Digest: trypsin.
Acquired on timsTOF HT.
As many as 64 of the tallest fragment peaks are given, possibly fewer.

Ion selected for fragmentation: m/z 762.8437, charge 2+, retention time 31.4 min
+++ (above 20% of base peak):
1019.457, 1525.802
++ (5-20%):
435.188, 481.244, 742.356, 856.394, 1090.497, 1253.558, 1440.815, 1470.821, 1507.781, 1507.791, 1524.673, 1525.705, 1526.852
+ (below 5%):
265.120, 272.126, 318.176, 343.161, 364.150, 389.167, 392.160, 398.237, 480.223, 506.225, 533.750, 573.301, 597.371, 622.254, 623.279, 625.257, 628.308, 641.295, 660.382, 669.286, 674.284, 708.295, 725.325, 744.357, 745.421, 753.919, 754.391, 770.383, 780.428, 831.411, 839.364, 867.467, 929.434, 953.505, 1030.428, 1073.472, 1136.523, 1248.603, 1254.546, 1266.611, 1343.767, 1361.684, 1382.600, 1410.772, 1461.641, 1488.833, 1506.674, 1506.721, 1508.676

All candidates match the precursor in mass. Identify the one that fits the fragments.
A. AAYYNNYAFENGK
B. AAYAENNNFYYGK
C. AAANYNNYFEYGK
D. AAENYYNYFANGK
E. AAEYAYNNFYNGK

E fits best.

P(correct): 0.99
Matched peaks:
318.176  y3
481.244  y4
628.308  y5
742.356  y6
856.394  y7
1019.457  y8
1090.497  y9
1253.558  y10
1382.600  y11
272.126  b3
435.188  b4
506.225  b5
669.286  b6
725.325  y6-17
839.364  y7-17
1073.472  y9-17
641.295  a6
1524.673  p
364.150  int. AEY